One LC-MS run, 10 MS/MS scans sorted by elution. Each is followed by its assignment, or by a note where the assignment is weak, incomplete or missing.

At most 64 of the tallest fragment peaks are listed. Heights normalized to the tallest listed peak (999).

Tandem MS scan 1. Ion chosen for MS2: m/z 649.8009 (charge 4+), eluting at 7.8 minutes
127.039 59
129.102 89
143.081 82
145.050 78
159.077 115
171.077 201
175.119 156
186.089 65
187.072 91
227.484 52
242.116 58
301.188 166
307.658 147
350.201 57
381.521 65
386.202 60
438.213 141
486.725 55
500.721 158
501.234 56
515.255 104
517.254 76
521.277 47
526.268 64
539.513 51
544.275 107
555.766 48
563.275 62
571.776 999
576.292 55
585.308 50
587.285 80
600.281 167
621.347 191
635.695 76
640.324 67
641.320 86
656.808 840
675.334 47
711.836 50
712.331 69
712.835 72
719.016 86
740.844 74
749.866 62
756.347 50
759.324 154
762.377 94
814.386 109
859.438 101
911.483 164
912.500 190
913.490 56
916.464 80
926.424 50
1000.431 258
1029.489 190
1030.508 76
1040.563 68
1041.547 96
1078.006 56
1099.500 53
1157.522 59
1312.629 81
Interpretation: GESGNKGEP(+15.99)GAVGQP(+15.99)GP(+15.99)P(+15.99)GPSGEEGKR [likely, 70%]
Fragment assignments: 143.081 = internal P(+15.99)G-CO, 159.077 = a(2), 171.077 = internal P(+15.99)G, 175.119 = y(1), 186.089 = internal GQ, 187.072 = b(2), 242.116 = internal QP(+15.99), 381.521 = y(11)³⁺, 438.213 = y(13)³⁺, 500.721 = b(11)²⁺, 515.255 = y(10)²⁺, 571.776 = y(11)²⁺, 600.281 = y(12)²⁺, 656.808 = y(13)²⁺, 675.334 = y(6), 711.836 = y(14)-H2O²⁺, 712.331 = y(14)-NH3²⁺, 712.835 = y(14)-NH3²⁺ iso1, 740.844 = y(15)-NH3²⁺, 759.324 = b(8), 762.377 = y(7), 859.438 = y(8), 916.464 = y(9), 1000.431 = b(11), 1029.489 = y(10), 1099.500 = b(12), 1312.629 = y(13)

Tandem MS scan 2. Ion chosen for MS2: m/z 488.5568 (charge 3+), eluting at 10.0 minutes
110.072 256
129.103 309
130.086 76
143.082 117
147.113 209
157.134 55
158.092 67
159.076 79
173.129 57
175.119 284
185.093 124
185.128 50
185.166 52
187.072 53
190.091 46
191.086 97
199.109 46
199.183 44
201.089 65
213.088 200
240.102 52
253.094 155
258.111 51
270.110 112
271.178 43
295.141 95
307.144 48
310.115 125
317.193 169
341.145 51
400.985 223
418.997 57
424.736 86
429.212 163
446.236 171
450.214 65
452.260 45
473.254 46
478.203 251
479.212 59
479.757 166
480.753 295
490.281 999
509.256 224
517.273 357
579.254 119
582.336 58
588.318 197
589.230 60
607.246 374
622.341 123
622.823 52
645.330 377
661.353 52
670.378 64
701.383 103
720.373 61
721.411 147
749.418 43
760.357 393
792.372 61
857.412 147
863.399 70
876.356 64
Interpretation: HN(+0.98)GPAEPDGAAEAAR [probable, 95%]
Fragment assignments: 110.072 = immonium H, 143.082 = internal AA, 158.092 = y(1)-NH3, 175.119 = y(1), 185.093 = internal PD-CO, 201.089 = internal AE, 213.088 = internal PD, 253.094 = b(2), 270.110 = internal N(+0.98)GP, 310.115 = b(3), 317.193 = y(3), 341.145 = internal N(+0.98)GPA, 429.212 = y(9)²⁺, 446.236 = y(4), 478.203 = b(5), 517.273 = y(5), 579.254 = a(6), 588.318 = y(6), 589.230 = b(6)-H2O, 607.246 = b(6), 645.330 = y(7), 760.357 = y(8), 857.412 = y(9), 876.356 = b(9)

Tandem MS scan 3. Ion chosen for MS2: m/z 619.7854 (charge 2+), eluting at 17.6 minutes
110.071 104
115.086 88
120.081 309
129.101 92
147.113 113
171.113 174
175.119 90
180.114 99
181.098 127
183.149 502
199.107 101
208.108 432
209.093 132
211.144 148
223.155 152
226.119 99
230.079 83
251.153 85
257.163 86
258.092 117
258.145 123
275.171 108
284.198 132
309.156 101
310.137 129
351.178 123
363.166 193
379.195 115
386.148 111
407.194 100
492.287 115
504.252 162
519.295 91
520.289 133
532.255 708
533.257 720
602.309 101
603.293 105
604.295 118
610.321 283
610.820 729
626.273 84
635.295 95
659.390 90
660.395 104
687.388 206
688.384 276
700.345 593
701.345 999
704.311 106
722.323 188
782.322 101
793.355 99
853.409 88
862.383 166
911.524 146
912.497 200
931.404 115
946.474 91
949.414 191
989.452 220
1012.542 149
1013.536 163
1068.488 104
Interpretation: AAFSS(-18.01)ASMSGGAGR [possible, 40%]
Fragment assignments: 115.086 = a(2), 120.081 = immonium F, 175.119 = y(1), 504.252 = y(6), 635.295 = y(7), 704.311 = y(8)-H2O, 722.323 = y(8), 793.355 = y(9), 862.383 = y(10), 931.404 = y(11)-H2O, 949.414 = y(11)

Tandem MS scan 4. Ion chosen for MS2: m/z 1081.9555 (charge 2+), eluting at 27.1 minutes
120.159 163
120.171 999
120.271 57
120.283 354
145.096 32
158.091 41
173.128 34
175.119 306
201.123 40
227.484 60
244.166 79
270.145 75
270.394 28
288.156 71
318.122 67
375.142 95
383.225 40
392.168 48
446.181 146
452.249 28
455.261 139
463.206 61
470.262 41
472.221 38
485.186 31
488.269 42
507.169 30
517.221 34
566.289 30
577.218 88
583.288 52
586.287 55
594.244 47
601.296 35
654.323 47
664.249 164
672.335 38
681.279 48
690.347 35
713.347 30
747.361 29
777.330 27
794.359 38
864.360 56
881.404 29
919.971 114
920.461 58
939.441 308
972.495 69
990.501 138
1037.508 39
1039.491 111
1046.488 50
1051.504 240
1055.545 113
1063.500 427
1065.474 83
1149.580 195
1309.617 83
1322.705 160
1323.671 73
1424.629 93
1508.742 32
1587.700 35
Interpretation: MTNN(+0.98)NYDC(+57.02)PLPEEEPNPK [unlikely, 35%] or MTN(+0.98)NNYDC(+57.02)PLPEEEPNPK [unlikely, 25%] or MTNNN(+0.98)YDC(+57.02)PLPEEEPNPK [unlikely, 25%]
Localization is not certain.
Fragment assignments for the leading candidate: 244.166 = y(2), 455.261 = y(4), 566.289 = y(5)-H2O, 713.347 = y(6), 794.359 = y(13)²⁺, 939.441 = y(8), 1149.580 = y(10), 1309.617 = y(11), 1424.629 = y(12), 1587.700 = y(13)

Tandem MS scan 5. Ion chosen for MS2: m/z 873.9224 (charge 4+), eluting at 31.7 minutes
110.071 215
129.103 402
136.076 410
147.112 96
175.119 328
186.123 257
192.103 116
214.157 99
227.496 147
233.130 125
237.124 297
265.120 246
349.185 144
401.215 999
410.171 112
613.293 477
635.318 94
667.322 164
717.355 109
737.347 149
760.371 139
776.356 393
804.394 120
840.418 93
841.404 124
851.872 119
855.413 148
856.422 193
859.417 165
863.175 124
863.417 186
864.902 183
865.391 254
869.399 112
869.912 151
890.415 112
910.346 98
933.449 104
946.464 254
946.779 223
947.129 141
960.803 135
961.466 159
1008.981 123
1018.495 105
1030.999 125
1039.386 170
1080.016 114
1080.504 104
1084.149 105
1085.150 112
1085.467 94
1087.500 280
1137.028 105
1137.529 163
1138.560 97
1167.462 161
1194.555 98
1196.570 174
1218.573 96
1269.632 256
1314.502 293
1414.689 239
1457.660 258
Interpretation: YTYGKPMQGVAHVSVC(+57.02)Q(+0.98)KPYTYRYPDPER picked at isotope +1 [possible, 60%] or YTYGKPMQGVAHVSVC(+57.02)QKPYTYRYPDPER picked at isotope +2 [unlikely, 25%]
Either deamidation, or the instrument picked a heavier isotope.
Fragment assignments for the leading candidate: 110.071 = immonium H, 136.076 = immonium Y, 175.119 = y(1), 192.103 = y(3)-H2O²⁺, 237.124 = a(2), 265.120 = b(2), 349.185 = internal YGK, 401.215 = y(3), 410.171 = b(3)-H2O, 613.293 = b(5), 667.322 = b(12)²⁺, 760.371 = b(14)²⁺, 776.356 = y(6), 841.404 = b(7), 869.399 = prec-NH3⁴⁺, 1018.495 = b(18)²⁺, 1080.016 = y(17)²⁺, 1196.570 = b(11), 1414.689 = b(13)-H2O

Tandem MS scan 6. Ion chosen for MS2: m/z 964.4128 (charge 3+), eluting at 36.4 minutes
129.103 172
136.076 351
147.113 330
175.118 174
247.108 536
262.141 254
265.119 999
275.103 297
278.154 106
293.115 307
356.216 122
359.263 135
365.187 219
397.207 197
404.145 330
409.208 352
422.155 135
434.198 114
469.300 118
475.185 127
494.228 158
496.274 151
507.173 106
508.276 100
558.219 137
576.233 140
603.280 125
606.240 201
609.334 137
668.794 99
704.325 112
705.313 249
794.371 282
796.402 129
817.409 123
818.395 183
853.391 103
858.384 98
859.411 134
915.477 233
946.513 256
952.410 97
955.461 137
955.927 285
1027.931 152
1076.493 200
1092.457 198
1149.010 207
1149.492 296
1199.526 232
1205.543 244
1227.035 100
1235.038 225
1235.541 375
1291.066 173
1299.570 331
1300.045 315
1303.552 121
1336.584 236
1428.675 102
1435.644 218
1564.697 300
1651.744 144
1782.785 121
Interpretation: KGSSSEEDEREESDFDSASIHSSSMR picked at isotope +2 [possible, 60%]
Fragment assignments: 175.118 = y(1), 409.208 = y(7)²⁺, 704.325 = y(6), 705.313 = b(7), 817.409 = y(7), 1027.931 = b(19)-H2O²⁺, 1300.045 = y(23)-H2O²⁺

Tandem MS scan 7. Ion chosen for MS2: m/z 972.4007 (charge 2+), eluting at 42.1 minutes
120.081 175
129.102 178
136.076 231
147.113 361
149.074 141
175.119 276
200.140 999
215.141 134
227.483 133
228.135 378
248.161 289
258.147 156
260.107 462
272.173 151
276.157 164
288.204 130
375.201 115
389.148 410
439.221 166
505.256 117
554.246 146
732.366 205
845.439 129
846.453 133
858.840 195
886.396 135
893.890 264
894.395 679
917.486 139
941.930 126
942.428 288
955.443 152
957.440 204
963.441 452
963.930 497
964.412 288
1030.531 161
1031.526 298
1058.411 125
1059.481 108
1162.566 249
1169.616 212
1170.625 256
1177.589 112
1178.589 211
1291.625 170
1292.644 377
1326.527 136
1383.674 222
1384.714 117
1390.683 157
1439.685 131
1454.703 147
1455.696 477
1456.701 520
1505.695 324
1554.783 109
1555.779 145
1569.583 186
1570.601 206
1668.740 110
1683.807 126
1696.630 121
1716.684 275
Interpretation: NIFNEDTSDFSGMSETK and a sodium ion in place of a proton (+21.982 Da), position not fixed by the fragments [possible, 40%]
Fragment assignments: 120.081 = immonium F, 129.102 = y(1)-H2O, 147.113 = y(1), 200.140 = a(2), 228.135 = b(2), 248.161 = y(2), 375.201 = b(3), 858.840 = y(15)²⁺, 886.396 = y(8), 1058.411 = b(9), 1326.527 = y(12), 1569.583 = y(14), 1696.630 = b(15), 1716.684 = y(15)

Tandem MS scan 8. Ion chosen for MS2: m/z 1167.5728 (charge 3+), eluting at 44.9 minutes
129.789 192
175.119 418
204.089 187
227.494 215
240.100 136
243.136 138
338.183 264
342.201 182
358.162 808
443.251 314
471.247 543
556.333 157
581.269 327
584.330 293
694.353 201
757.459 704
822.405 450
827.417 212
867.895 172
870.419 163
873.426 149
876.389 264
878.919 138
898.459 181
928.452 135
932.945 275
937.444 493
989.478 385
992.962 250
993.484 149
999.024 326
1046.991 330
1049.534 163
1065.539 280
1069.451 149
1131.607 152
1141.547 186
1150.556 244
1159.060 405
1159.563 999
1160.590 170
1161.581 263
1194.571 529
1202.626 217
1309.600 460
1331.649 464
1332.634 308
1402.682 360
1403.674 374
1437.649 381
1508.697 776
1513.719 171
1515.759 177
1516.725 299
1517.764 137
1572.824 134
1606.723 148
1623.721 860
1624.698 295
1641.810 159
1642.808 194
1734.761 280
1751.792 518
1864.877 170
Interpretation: EQEESLGSPIHHSPLDVQIAGDGTEDPSLTALR picked at isotope +2 [likely, 70%] or EQEESLGSPIHHSPLDVQ(+0.98)IAGDGTEDPSLTALR picked at isotope +1 [unlikely, 20%]
Either deamidation, or the instrument picked a heavier isotope.
Fragment assignments for the leading candidate: 175.119 = y(1), 240.100 = b(2)-H2O, 757.459 = y(7), 822.405 = y(16)²⁺, 878.919 = b(16)²⁺, 928.452 = b(17)²⁺, 1331.649 = y(13), 1402.682 = y(14), 1403.674 = y(14) iso1, 1515.759 = y(15), 1641.810 = b(15), 1642.808 = b(15) iso1

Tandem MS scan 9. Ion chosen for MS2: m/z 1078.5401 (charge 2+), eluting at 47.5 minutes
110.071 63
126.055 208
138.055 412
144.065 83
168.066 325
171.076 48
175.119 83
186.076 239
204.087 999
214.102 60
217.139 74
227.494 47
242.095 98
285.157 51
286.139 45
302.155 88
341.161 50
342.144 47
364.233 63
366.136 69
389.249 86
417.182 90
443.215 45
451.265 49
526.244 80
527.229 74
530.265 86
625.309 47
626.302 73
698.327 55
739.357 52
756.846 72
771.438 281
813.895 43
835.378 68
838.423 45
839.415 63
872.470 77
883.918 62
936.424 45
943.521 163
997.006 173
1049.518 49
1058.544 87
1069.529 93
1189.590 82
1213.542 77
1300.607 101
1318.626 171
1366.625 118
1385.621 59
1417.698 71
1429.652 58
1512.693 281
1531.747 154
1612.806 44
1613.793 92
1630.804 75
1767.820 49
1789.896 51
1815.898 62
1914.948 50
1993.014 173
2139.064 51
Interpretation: no confident match

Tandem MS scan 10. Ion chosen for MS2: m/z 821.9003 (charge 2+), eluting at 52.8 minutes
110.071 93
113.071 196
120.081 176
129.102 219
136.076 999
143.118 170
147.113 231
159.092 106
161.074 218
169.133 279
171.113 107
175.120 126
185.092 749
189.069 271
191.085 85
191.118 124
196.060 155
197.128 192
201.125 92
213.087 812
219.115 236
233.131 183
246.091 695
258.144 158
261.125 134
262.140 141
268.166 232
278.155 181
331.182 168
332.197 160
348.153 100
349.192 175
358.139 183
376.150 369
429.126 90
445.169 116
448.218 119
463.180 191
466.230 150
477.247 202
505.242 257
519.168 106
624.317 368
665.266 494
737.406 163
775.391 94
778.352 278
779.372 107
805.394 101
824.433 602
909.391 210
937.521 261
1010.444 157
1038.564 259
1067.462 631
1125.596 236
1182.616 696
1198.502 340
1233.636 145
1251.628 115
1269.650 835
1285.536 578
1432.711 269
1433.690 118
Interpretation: no peptide assigned

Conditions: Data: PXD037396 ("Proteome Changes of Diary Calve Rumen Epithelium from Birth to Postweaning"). Sample source (organism): Bos taurus. Recorded for this sample: strain: Holstein; material: rumen epithelium. The proteins were cleaved with trypsin. Acquired on Q Exactive HF with HCD.